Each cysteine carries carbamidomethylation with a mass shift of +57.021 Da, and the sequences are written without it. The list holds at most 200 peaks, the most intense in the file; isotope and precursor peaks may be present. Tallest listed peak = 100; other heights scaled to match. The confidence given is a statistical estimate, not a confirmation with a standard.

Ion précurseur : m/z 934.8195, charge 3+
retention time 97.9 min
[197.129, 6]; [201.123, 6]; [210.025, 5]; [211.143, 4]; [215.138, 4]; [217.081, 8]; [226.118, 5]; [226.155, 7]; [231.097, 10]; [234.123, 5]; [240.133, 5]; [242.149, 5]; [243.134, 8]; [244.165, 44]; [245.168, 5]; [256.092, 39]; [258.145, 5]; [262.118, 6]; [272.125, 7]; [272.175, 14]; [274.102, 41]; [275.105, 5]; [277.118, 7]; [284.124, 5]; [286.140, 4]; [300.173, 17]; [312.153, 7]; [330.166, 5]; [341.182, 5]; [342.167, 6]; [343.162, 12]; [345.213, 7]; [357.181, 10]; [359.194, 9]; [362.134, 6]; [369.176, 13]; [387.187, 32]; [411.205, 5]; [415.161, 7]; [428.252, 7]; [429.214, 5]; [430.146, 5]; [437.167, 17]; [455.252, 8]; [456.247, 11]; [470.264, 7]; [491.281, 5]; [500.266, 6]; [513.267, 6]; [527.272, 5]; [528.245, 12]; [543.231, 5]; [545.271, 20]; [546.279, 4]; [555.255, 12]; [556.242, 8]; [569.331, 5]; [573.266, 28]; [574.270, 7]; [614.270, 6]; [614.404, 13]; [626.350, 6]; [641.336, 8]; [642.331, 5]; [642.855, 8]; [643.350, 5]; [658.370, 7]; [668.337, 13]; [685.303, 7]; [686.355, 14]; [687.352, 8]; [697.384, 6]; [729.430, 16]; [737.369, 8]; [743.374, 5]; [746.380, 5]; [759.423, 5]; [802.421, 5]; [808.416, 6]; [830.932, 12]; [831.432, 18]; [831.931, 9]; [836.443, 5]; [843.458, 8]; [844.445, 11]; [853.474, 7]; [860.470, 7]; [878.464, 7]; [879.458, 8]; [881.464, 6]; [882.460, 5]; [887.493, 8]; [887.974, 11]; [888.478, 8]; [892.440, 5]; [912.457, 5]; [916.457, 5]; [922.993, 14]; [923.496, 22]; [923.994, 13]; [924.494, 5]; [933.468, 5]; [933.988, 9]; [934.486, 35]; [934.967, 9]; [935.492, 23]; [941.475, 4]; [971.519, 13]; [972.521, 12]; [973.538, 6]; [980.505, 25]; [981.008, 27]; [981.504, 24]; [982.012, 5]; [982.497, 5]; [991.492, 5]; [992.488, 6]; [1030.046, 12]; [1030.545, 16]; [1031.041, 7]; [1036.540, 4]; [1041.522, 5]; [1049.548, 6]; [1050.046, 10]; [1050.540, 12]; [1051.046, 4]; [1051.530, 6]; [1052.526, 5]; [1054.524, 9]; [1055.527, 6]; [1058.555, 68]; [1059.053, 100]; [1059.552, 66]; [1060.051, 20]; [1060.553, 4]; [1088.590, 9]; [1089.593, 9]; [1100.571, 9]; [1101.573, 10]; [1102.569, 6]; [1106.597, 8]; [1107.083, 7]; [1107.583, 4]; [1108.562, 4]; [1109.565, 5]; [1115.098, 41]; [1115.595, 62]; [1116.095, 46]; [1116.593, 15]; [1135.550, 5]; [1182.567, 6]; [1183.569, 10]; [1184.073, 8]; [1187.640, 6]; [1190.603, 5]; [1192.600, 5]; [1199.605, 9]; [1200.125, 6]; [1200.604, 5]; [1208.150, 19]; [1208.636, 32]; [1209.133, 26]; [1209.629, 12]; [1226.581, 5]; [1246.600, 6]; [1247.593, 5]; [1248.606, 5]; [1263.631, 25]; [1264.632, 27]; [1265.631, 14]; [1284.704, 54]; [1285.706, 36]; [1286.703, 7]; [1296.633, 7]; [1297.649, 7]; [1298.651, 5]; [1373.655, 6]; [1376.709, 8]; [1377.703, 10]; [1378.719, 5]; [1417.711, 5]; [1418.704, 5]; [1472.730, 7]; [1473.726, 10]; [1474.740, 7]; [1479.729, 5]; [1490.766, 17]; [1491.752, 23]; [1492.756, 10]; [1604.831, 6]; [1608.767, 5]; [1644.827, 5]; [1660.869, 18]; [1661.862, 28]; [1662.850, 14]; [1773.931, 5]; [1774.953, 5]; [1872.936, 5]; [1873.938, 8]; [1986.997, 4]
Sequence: GSELWLGVDALGLNIYEQNDRLTPK isolated at M+1 (confidence 90%)
Elemental formula: C125H197N33O40
Intensity explained: 62%
Bond coverage: 20 of 24
Precursor neutral mass: 2801.437 Da (M+1 peak)
Order not fixed by the main ion series: G1-E3, R21-L22, P24-K25
Marked peaks: int(LT-H2O) = 197.129, int(LT) = 215.138, int(SE) = 217.081, y2-H2O = 226.155, int(ALG) = 242.149, int(EL) = 243.134, y2 = 244.165, y2 13C = 245.168, b3-H2O = 256.092, int(GVD) = 272.125, int(LW-CO) = 272.175, b3 = 274.102, b3 13C = 275.105, int(VDA) = 286.140, int(LW) = 300.173, int(SEL-H2O) = 312.153, int(SEL) = 330.166, int(GVDA) = 343.162, y3 = 345.213, a4 = 359.194, b4-H2O = 369.176, b4 = 387.187, int(ELW-H2O) = 411.205, int(ELW) = 429.214, a5 = 545.271, a5 13C = 546.279, b5-H2O = 555.255, b5 = 573.266, b5 13C = 574.270, y5 = 614.404, b6-H2O = 668.337, b6 = 686.355, y6 = 729.430, y12-NH3^2 = 737.369, b7 = 743.374, y13^2 = 802.421, y14^2 = 830.932, y14^2 13C = 831.432, y14^2 13C2 = 831.931, y7 = 843.458, y15-H2O^2 = 878.464, y15^2 = 887.493, y16^2 = 922.993, y16^2 13C = 923.496, y16^2 13C2 = 923.994, y16^2 13C3 = 924.494, prec^3 = 934.486, y8 = 971.519, y8 13C = 972.521, y17^2 = 980.505, y17^2 13C = 981.008, y17^2 13C2 = 981.504, y17^2 13C3 = 982.012, y18^2 = 1030.046, y18^2 13C = 1030.545, y18^2 13C2 = 1031.041, y19-H2O^2 = 1049.548, y19-NH3^2 = 1050.046, y19-NH3^2 13C = 1050.540, y19-NH3^2 13C2 = 1051.046, y19^2 = 1058.555, y19^2 13C = 1059.053, y19^2 13C2 = 1059.552, y19^2 13C3 = 1060.051, y9 = 1100.571, y9 13C = 1101.573, y9 13C2 = 1102.569, y20-NH3^2 = 1106.597, y20^2 = 1115.098, y20^2 13C = 1115.595, y20^2 13C2 = 1116.095, y20^2 13C3 = 1116.593, y21-NH3^2 = 1199.605, y21^2 = 1208.150, y10-NH3 = 1246.600, y10-NH3 13C = 1247.593, y10-NH3 13C2 = 1248.606, y10 = 1263.631, y10 13C = 1264.632, y10 13C2 = 1265.631, y11 = 1376.709, y11 13C = 1377.703, y12-H2O = 1472.730, y12-NH3 = 1473.726, y12-NH3 13C = 1474.740, y12 = 1490.766, y14 = 1660.869, y14 13C = 1661.862, y15 = 1773.931

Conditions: organism=Homo sapiens. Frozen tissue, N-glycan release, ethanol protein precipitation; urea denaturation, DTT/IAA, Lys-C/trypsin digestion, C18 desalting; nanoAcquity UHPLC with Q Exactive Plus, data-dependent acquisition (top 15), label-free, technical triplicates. Experimental condition: material: lung tissue; clinical group: adjacent non-malignant lung tissue; method: nanoLC-MS/MS, Q Exactive Plus, data-dependent, label-free. Proteolysis: trypsin. Fragmentation type: HCD.